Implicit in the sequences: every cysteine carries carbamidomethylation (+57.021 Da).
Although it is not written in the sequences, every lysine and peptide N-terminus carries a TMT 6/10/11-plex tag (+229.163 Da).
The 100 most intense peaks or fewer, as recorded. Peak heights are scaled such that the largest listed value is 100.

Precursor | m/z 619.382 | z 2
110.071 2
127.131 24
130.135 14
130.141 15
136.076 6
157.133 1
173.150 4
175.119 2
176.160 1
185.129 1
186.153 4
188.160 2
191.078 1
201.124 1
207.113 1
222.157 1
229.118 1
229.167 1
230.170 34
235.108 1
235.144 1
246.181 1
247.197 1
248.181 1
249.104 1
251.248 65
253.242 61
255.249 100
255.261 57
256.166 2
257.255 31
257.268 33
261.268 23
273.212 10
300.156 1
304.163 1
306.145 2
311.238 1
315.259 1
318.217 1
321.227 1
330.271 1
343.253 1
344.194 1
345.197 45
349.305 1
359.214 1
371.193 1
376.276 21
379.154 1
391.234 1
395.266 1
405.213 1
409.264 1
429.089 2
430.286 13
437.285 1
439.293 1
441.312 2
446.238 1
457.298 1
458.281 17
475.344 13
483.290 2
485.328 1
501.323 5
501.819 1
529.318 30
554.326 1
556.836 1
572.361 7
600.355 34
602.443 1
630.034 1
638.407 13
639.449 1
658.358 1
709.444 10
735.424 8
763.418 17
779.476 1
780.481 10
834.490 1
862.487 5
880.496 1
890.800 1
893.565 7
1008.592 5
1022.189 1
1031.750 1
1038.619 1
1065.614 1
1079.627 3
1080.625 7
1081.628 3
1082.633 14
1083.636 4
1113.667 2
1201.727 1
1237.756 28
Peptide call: DIAAYVK
Conf.: 99%
Modifications: only the fixed ones
Elemental formula: C52[13C]8H98N10[15N]2O15
Calculated mass: 1236.7484 Da
Share of listed intensity explained: 44%
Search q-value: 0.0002
Source protein: Dynein light chain (A0A3Q2DUQ0)
Protein positions: 79-85
Taxon: Cyprinodon variegatus
Observed mass: 1236.749 Da
What each peak is: 127.13 (reporter), 130.14 (reporter), 130.14 (reporter), 136.08 (imm. Y), 230.17 (whole tag), 256.17 (internal-IAA), 306.15 (internal-AAY), 345.20 (b1), 376.28 (y1), 405.21 (internal-AAYV), 430.29 (a2), 458.28 (b2), 475.34 (y2), 501.32 (a3), 529.32 (b3), 572.36 (a4), 600.36 (b4), 638.41 (y3), 709.44 (y4), 735.42 (a5), 763.42 (b5), 780.48 (y5), 834.49 (a6), 862.49 (b6), 893.57 (y6), 1237.76 (p)

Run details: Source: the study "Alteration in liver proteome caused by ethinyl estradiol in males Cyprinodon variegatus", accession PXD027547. Source species: Cyprinodon variegatus. Sample details: run type: fraction series; material: liver; sex: male; TMT mix: 5 ethinyl estradiol 100 ng/L pools and 5 solvent control (DMSO) pools; time: 7 days exposure. Digest: trypsin. Analysis was carried out on LTQ Orbitrap Elite.